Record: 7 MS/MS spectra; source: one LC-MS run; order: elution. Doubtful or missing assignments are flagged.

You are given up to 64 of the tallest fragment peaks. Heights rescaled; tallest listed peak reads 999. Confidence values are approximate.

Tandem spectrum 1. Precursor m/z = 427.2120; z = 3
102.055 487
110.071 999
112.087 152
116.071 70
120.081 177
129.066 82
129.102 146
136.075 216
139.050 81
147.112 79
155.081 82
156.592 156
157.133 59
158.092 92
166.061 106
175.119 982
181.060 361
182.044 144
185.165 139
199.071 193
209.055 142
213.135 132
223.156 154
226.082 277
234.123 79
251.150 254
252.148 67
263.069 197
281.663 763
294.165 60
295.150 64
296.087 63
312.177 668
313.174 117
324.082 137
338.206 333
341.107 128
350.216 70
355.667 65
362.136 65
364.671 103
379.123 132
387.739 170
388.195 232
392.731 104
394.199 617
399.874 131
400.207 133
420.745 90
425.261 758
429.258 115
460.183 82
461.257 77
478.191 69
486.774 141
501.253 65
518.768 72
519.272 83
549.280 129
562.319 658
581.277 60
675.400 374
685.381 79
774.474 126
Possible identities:
* ENDM(ox)VLHLHR (0.75)
Precursor neutral mass: 1278.614 Da
Peak annotations: 175.119 is y1 | 312.177 is y2 | 156.592 is y2^2 | 425.261 is y3 | 213.135 is y3^2 | 562.319 is y4 | 281.663 is y4^2 | 675.400 is y5 | 338.206 is y5^2 | 774.474 is y6 | 387.739 is y6^2 | 461.257 is y7^2 | 518.768 is y8^2 | 158.092 is y1-NH3 | 294.165 is y2-H2O | 295.150 is y2-NH3 | 429.258 is y7-CH4SO^2 | 486.774 is y8-CH4SO^2 | 226.082 is b2-H2O | 341.107 is b3-H2O | 102.055 is a1 | 223.156 is internal LH-CO | 251.150 is internal LH | 263.069 is internal DM(ox) | 350.216 is internal VLH | 362.136 is internal DM(ox)V | 110.071 is imm H | 112.087 is imm R-NH3 | 519.272 is y8^2 M+1

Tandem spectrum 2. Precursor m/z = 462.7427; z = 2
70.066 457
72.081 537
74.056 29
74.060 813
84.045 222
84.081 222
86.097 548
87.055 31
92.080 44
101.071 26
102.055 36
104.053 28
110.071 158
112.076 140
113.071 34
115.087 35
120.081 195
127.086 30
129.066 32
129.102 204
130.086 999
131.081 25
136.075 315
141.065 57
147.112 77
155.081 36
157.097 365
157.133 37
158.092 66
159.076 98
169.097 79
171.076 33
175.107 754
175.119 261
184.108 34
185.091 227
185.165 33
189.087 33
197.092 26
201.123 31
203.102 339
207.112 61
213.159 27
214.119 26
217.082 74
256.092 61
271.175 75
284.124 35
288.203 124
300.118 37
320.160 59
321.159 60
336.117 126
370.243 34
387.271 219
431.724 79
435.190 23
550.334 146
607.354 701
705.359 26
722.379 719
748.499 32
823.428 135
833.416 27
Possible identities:
* TTDGYVLR (0.90)
Mods: none; Elemental formula: C40H65N11O14; Cleavages seen: 7 of 7; Precursor neutral mass: 923.471 Da; Stretches of unproven order: none
Peak annotations: 175.119 is y1 | 288.203 is y2 | 387.271 is y3 | 550.334 is y4 | 607.354 is y5 | 722.379 is y6 | 823.428 is y7 | 203.102 is b2 | 158.092 is y1-NH3 | 271.175 is y2-NH3 | 370.243 is y3-NH3 | 705.359 is y6-NH3 | 185.091 is b2-H2O | 300.118 is b3-H2O | 74.060 is a1 | 175.107 is a2 | 185.165 is internal VL-CO | 189.087 is internal TD-CO | 213.159 is internal VL | 217.082 is internal TD | 320.160 is internal GYV | 336.117 is internal DGY | 435.190 is internal DGYV | 72.081 is imm V | 86.097 is imm L/I | 136.075 is imm Y

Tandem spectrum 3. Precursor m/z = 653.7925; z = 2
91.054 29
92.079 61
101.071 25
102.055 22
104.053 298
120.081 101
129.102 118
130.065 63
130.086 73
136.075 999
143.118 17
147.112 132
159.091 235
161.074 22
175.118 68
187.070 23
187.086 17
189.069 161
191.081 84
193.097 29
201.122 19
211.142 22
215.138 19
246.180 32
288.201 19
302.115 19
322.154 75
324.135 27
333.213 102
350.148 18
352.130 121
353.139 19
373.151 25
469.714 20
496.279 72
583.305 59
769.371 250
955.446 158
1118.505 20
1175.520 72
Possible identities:
* MGYWDASYSVK (0.75)
Precursor neutral mass: 1305.570 Da
Peak annotations: 147.112 is y1 | 246.180 is y2 | 333.213 is y3 | 496.279 is y4 | 583.305 is y5 | 769.371 is y7 | 955.446 is y8 | 1118.505 is y9 | 1175.520 is y10 | 189.069 is b2 | 352.130 is b3 | 129.102 is y1-H2O | 130.086 is y1-NH3 | 469.714 is y8-NH3^2 | 161.074 is a2 | 324.135 is a3 | 187.070 is internal DA | 302.115 is internal WD | 322.154 is internal YW-CO | 350.148 is internal YW | 373.151 is internal WDA | 104.053 is imm M | 136.075 is imm Y | 159.091 is imm W

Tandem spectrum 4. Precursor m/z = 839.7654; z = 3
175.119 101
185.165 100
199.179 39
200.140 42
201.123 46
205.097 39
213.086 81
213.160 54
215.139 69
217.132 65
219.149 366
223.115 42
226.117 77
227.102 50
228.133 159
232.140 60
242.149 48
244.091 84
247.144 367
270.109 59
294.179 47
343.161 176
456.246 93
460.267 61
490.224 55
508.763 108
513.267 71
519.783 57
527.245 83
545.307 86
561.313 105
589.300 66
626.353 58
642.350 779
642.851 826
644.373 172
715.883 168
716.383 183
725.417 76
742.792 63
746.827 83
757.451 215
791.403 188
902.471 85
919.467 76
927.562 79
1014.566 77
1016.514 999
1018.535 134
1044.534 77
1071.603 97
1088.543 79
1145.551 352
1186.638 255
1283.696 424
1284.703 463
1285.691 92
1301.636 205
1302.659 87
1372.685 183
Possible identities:
* VLDGAVAVFDGVAGVEPQTETVWR at M+2 (0.99)
Mods: none; Elemental formula: C113H175N29O36; Cleavages seen: 14 of 23; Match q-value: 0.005; Precursor neutral mass: 2516.274 Da (M+2 peak); Stretches of unproven order: V1-L2, D3-A5, V6-A7, F9-G11, G14-V15, T19-E20, V22-W23
Peak annotations: 175.119 is y1 | 460.267 is y3 | 561.313 is y4 | 791.403 is y6 | 919.467 is y7 | 1016.514 is y8 | 508.763 is y8^2 | 1145.551 is y9 | 1301.636 is y11 | 1372.685 is y12 | 213.160 is b2 | 456.246 is b5 | 626.353 is b7 | 725.417 is b8 | 1044.534 is b11 | 185.165 is a2 | 228.133 is internal GAV | 242.149 is internal AVA | 244.091 is internal DGA | 343.161 is internal DGAV

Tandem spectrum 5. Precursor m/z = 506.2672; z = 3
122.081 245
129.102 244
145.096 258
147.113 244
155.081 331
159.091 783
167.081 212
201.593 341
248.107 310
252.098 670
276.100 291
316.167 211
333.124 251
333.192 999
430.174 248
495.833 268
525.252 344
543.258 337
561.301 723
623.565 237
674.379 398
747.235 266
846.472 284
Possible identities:
* TC(pam)GPLQTALDLWK (0.70)
Precursor neutral mass: 1515.780 Da
Peak annotations: 147.113 is y1 | 333.192 is y2 | 561.301 is y4 | 674.379 is y5 | 846.472 is y7 | 276.100 is b2 | 333.124 is b3 | 430.174 is b4 | 543.258 is b5 | 129.102 is y1-H2O | 316.167 is y2-NH3 | 525.252 is b5-H2O | 248.107 is a2 | 155.081 is internal GP | 159.091 is imm W

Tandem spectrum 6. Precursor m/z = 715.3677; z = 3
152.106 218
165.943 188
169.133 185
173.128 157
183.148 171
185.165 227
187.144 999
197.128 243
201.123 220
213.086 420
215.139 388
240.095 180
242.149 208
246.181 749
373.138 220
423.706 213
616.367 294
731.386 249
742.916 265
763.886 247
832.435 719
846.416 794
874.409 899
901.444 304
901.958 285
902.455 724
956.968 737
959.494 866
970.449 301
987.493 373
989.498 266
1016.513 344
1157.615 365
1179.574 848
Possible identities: unknown
Precursor neutral mass: 2143.081 Da

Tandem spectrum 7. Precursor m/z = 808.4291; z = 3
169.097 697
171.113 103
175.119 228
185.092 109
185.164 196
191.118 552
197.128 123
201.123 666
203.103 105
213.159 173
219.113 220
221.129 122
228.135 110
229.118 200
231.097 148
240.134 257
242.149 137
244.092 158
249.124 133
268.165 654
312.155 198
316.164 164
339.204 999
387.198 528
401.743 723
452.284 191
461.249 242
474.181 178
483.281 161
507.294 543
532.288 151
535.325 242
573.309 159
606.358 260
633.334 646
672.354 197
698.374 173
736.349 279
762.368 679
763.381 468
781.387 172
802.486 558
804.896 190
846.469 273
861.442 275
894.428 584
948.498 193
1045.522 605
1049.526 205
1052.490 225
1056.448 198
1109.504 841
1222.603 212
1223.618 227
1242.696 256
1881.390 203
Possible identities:
* AFPAVPAAVLTYLGGTSAAM(ox)LEEK (0.90)
Mods: oxidation on M20; Elemental formula: C110H175N25O34S; Cleavages seen: 9 of 23; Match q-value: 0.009; Precursor neutral mass: 2422.265 Da; Stretches of unproven order: A1-F2, V5-Y12, G15-T16, S17-A18, A19-L21, E22-K24
Peak annotations: 203.103 is y3^2 | 736.349 is y6 | 894.428 is y8 | 1052.490 is y10 | 1109.504 is y11 | 1222.603 is y12 | 219.113 is b2 | 316.164 is b3 | 387.198 is b4 | 672.354 is y6-CH4SO | 191.118 is a2 | 228.135 is internal LGG | 240.134 is internal PAA | 242.149 is internal AAV | 268.165 is internal PAV | 339.204 is internal AVPA | 452.284 is internal PAAVL | 507.294 is internal PAVPAA

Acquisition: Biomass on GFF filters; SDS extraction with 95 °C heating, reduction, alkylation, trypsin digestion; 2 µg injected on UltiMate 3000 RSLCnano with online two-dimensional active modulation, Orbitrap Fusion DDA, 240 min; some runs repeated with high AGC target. Sample conditions: organism: marine phytoplankton community (marine metagenome); material: seawater particulate biomass on GFF filter; setting: coastal Antarctic surface ocean, shipboard incubation; treatment: iron + zinc. The sample was digested using trypsin. Acquired on Orbitrap Fusion.